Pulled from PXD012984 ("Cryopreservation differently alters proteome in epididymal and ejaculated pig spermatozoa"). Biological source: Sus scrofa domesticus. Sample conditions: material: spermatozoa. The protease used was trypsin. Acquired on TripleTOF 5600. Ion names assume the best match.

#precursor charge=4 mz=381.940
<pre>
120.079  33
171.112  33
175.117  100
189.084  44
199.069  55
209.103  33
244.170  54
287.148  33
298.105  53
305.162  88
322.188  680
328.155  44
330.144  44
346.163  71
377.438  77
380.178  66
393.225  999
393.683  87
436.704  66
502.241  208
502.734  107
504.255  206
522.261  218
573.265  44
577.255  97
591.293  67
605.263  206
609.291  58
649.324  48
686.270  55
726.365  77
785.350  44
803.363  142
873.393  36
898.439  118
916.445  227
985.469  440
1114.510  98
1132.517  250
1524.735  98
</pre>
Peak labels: 175.117 y1 +R, 322.188 y2 +F, 393.225 y3 +A, 522.261 y4 +E, 609.291 y5 +S, 605.263 b5, 803.363 b7 +PT, 916.445 b8 +L, 502.241 b9++ +S, 1132.517 b10 +E, 305.162 y2-NH3, 504.255 y4-H2O, 591.293 y5-H2O, 785.350 b7-H2O, 898.439 b8-H2O, 985.469 b9-H2O, 1114.510 b10-H2O, 377.438 p-H2O++++, 1524.735 p, 209.103 internal HA, 346.163 internal HAH, 120.079 Imm-F
Potential peptides: {"VC(+57.02)HAHPTLSEAFR": "99%"}
Mods: carbamidomethylation on C2
Monoisotopic mass: 1523.7303 Da
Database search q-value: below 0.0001